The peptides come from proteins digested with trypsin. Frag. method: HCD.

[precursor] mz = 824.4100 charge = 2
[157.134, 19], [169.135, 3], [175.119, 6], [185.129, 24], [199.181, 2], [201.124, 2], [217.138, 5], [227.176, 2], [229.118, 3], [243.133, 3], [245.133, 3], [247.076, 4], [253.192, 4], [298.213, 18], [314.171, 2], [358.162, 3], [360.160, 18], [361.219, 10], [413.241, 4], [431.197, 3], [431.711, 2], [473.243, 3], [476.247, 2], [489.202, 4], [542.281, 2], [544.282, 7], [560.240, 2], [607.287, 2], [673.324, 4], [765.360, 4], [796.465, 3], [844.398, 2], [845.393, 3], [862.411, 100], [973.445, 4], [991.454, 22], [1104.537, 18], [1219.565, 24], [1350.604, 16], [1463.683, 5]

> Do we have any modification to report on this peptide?
Nope.

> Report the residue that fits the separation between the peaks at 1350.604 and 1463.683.
A residue mass of 113.084, that of leucine or isoleucine (L/I), matches the observed gap of 113.079.

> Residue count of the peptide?
It contains 15 residues.

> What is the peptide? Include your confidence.
1. AILMDLEPGTMDSVR (firm)

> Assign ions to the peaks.
175.119 y1 | 361.219 y3 | 476.247 y4 | 607.287 y5 | 765.360 y7 | 862.411 y8 | 431.711 y8^2 | 991.454 y9 | 1104.537 y10 | 1219.565 y11 | 1350.604 y12 | 1463.683 y13 | 185.129 b2 | 298.213 b3 | 544.282 b5 | 844.398 y8-H2O | 973.445 y9-H2O | 157.134 a2 | 199.181 int IL-CO | 201.124 int DL-CO | 217.138 int LM-CO | 227.176 int IL | 229.118 int DL | 243.133 int LE | 245.133 int LM | 247.076 int MD | 358.162 int DLE | 360.160 int LMD | 473.243 int ILMD | 489.202 int MDLE

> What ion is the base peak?
You are looking at y8 at m/z 862.411, which corresponds to the last 8 residues (PGTMDSVR), charge 1+.

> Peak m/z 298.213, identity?
The peak at m/z 298.213 is the ion b3, which here means the first 3 residues (AIL), charge 1+.

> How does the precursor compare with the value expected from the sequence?
The m/z calculates to 824.4077, so the error is +2.8 ppm.

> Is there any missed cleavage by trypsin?
Count: 0.